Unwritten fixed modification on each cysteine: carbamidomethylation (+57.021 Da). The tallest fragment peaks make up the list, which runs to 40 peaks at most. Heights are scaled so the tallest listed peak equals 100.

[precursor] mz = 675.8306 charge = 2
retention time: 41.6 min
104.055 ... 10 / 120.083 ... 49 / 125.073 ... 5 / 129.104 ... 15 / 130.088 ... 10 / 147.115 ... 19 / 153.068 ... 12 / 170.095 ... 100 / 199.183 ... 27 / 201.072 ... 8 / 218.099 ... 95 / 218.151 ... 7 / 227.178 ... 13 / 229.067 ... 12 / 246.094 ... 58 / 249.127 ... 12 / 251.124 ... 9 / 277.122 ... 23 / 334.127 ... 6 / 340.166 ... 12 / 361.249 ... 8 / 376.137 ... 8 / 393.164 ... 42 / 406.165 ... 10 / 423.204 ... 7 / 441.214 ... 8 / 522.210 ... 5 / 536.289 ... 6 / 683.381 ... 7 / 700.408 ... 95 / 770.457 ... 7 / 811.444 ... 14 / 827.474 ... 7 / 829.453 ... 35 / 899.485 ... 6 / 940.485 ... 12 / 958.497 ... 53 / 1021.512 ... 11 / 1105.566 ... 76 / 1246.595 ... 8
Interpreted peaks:
* 104.055 = immonium M
* 120.083 = immonium F
* 129.104 = y1-H2O
* 130.088 = y1-NH3
* 147.115 = y1
* 218.099 = a2
* 229.067 = b2-NH3
* 246.094 = b2
* 249.127 = internal FE-CO
* 277.122 = internal FE
* 340.166 = internal PNQ
* 361.249 = y3
* 376.137 = b3-NH3
* 393.164 = b3
* 406.165 = internal FEE
* 441.214 = internal PNQT
* 522.210 = b4
* 683.381 = y6-NH3
* 700.408 = y6
* 811.444 = y7-H2O
* 829.453 = y7
* 940.485 = y8-H2O
* 958.497 = y8
* 1105.566 = y9
Putative peptide: NMFEEPNQTIK
Confidence: uncertain, 50%
Could also be: NMFEEPNQTLK, uncertain, 50%
I/L variants: identical fragment masses.

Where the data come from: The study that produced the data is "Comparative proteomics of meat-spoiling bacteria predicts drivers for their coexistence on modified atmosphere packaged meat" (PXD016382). Sample conditions: material: bacterial cells; medium: meat simulation medium; time: exponential growth phase. The enzyme used for digestion was trypsin. Note that the data were acquired on Q Exactive HF-X with HCD fragmentation.